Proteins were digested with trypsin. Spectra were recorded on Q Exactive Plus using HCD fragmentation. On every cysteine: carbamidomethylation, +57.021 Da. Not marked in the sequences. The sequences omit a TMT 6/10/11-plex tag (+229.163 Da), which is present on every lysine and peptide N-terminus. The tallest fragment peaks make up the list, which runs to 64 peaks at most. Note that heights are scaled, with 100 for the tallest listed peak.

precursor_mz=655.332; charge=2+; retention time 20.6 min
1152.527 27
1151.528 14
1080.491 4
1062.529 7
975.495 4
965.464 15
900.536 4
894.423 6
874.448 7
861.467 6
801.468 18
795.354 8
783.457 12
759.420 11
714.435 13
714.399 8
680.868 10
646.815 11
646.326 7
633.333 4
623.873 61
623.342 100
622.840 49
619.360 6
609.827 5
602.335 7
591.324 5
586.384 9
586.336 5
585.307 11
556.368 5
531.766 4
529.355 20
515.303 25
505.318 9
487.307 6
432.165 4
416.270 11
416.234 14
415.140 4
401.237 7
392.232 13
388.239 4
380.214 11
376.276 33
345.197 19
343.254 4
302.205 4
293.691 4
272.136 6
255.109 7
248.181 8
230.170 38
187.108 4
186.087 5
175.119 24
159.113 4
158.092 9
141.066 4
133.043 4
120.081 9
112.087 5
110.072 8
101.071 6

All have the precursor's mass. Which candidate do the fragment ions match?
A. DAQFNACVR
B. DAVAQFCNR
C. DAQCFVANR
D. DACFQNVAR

B, which is DAVAQFCNR.

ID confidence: firm, 99%
Interpreted peaks: immonium Q (101.07), immonium R-NH3 (112.09), immonium F (120.08), immonium C(cam) (133.04), y1-NH3+ (158.09), y1+ (175.12), intact tag (230.17), y2-NH3+ (272.14), b1+ (345.20), a2+ (388.24), b2+ (416.23), y3-NH3+ (432.17), a3+ (487.31), b3+ (515.30), b4+ (586.34), precursor-H2O++ (646.33), precursor-NH3++ (646.82), b5+ (714.40), y6+ (795.35), b6+ (861.47), y7+ (894.42), y8+ (965.46)